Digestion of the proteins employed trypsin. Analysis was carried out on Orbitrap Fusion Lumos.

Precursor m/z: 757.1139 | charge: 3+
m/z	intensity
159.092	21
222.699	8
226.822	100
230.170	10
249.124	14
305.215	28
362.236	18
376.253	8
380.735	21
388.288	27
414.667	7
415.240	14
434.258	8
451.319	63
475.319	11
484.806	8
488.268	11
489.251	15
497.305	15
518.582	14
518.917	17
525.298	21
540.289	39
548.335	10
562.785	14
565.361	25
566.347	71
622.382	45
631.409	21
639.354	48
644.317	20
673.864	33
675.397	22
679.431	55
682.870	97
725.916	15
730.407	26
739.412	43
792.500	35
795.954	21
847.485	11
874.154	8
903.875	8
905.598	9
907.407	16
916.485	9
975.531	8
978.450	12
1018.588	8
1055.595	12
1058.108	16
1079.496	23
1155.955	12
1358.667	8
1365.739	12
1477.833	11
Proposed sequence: [TMTpro]-ARLDVSTTESLLIDK[TMTpro] 0.99
Monoisotopic mass: 2268.3186 Da
Error: +0.6 ppm
Intensity explained: 42%
Bond coverage: 8 of 14
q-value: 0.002
Order not shown by the fragments: R2-D4, V5-E9
Ion assignments:
305.215: cleaved tag
376.253: b1
380.735: b4²⁺
451.319: y1
548.335: y2-H2O
566.347: y2
639.354: b9²⁺
673.864: b10-H2O²⁺
679.431: y3
682.870: b10²⁺
730.407: b11-H2O²⁺
739.412: b11²⁺
795.954: b12²⁺
905.598: y5